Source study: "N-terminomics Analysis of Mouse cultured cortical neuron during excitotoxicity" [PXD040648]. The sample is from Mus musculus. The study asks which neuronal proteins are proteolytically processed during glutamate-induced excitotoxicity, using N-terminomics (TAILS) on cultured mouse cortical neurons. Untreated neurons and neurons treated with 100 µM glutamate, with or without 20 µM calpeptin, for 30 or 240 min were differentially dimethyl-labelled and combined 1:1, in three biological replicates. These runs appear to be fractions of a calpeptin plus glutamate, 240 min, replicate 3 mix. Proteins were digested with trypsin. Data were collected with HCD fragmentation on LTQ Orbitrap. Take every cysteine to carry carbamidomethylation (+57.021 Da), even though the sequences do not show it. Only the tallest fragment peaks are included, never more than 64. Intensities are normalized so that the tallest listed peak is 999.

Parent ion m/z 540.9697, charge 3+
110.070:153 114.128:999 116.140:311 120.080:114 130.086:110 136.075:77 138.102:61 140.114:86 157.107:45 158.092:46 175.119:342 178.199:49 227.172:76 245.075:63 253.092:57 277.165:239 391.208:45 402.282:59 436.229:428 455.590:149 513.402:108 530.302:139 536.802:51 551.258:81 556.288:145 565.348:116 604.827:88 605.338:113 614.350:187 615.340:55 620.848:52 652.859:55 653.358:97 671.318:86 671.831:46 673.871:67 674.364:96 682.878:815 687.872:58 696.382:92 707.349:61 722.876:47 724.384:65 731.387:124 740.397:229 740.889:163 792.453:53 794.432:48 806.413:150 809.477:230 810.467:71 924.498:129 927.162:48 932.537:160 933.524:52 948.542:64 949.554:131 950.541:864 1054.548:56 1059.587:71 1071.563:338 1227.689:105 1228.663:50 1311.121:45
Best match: [+28.0313]-LDHK[+28.0313]FDLMYAK[+28.0313]R - high, 90%
PTMs: dimethylation on the N-terminus, dimethylation on K4 and dimethylation on K11
Formula: C76H121N19O18S
Error: +0.9 ppm
Backbone bonds with an ion: 10 of 11
Fragment matches:
110.070 153 imm H
114.128 999 a1
116.140 311 unassigned
120.080 114 imm F
130.086 110 unassigned
136.075 77 imm Y
138.102 61 unassigned
140.114 86 unassigned
157.107 45 y1-H2O
158.092 46 y1-NH3
175.119 342 y1
178.199 49 unassigned
227.172 76 unassigned
245.075 63 unassigned
253.092 57 internal DH
277.165 239 unassigned
391.208 45 unassigned
402.282 59 y3
436.229 428 unassigned
455.590 149 y10+++
513.402 108 unassigned
530.302 139 unassigned
536.802 51 unassigned
551.258 81 unassigned
556.288 145 internal DHK[+28.0313]F
565.348 116 y4
604.827 88 unassigned
605.338 113 y9-H2O++
614.350 187 y9++
615.340 55 unassigned
620.848 52 unassigned
652.859 55 unassigned
653.358 97 unassigned
671.318 86 unassigned
671.831 46 unassigned
673.871 67 y10-H2O++
674.364 96 y10-NH3++
682.878 815 y10++
687.872 58 unassigned
696.382 92 y5
707.349 61 unassigned
722.876 47 unassigned
724.384 65 unassigned
731.387 124 y11-H2O++
740.397 229 y11++
740.889 163 unassigned
792.453 53 unassigned
794.432 48 unassigned
806.413 150 unassigned
809.477 230 y6
810.467 71 unassigned
924.498 129 y7
927.162 48 unassigned
932.537 160 unassigned
933.524 52 unassigned
948.542 64 unassigned
949.554 131 unassigned
950.541 864 unassigned
1054.548 56 y8-NH3
1059.587 71 unassigned
1071.563 338 y8
1227.689 105 y9
1228.663 50 unassigned
1311.121 45 unassigned